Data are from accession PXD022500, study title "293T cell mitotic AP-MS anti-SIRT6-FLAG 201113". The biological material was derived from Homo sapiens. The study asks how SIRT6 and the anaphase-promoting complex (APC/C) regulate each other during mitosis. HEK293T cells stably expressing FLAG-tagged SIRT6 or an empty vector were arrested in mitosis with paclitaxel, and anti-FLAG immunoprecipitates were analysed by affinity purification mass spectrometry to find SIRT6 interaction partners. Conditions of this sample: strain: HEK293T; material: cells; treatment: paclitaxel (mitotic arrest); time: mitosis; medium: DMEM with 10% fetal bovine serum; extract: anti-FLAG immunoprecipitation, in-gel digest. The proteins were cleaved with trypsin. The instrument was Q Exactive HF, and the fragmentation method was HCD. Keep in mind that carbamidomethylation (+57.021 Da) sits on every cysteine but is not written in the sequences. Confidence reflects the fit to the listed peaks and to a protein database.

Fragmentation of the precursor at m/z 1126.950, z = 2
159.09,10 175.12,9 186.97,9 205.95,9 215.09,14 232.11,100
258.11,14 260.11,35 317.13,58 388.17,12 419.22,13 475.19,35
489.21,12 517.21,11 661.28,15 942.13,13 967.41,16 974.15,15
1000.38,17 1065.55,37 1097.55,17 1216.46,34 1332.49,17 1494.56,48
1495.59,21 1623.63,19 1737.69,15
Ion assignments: 159.09 = imm. W, 232.11 = a2+, 258.11 = internal GAE, 260.11 = b2+, 317.13 = b3+, 388.17 = b4+, 475.19 = y4+, 489.21 = a5+, 517.21 = b5+, 661.28 = y5+, 1000.38 = y8+, 1216.46 = y10+, 1494.56 = y12+
Rank 1: CVGAELEYDSEHSDWHGFD
Match confidence: very strong, 99%
Modified residues: only the fixed ones; Molecular formula: C97H129N25O36S; Monoisotopic mass: 2251.8753 Da; Explained intensity: 64%; Bond coverage: 9 of 18; Source protein: Adipose-secreted signaling protein (ADISSP, Q9GZN8); Protein positions: 156-174; Order not fixed by the main ion series: C1-V2, L6-E7, Y8-D9, S10-E11, H12-D14, H16-D19